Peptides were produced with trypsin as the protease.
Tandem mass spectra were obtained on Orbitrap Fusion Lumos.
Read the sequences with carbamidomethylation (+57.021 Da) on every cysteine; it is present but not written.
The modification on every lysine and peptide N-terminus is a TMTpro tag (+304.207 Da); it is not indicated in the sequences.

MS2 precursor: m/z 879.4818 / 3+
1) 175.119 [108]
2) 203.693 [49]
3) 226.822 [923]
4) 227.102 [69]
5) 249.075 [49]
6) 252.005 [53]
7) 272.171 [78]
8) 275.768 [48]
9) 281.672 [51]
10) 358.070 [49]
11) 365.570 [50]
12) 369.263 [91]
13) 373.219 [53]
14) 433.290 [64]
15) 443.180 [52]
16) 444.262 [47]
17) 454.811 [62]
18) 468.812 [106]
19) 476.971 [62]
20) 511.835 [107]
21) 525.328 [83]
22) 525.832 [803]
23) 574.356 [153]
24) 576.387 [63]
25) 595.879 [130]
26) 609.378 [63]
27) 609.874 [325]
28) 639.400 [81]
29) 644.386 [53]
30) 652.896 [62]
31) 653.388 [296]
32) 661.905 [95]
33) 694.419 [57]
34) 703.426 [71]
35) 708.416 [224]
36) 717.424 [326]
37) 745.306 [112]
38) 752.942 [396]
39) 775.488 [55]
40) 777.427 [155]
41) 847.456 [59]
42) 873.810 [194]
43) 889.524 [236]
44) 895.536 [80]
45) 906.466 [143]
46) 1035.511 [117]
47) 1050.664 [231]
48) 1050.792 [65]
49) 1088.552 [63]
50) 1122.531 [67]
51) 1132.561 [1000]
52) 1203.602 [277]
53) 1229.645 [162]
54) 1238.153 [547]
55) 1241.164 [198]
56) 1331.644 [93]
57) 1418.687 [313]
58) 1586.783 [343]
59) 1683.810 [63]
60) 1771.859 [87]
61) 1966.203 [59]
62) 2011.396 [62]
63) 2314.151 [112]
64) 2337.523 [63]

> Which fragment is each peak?
y1 at 175.119, y2 at 272.171, y3 at 373.219, y4 at 444.262, y7 at 777.427, y8 at 906.466, y9 at 1035.511, y10 at 1132.561, y11 at 1203.602, y12 at 1331.644, y13 at 1418.687, y15 at 1586.783, y17 at 1771.859, b1++ at 369.263, b2++ at 433.290, b3++ at 468.812, b4 at 1050.664, b4++ at 525.832, b5++ at 574.356, b6++ at 609.874, b7++ at 653.388, b8++ at 717.424, b9++ at 752.942, y16-NH3 at 1683.810, b7-H2O++ at 644.386, b8-H2O++ at 708.416, prec-NH3+++ at 873.810, internal-PE at 227.102, internal-PEES at 443.180

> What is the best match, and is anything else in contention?
KQANPASQAPEESFVATPR (0.99)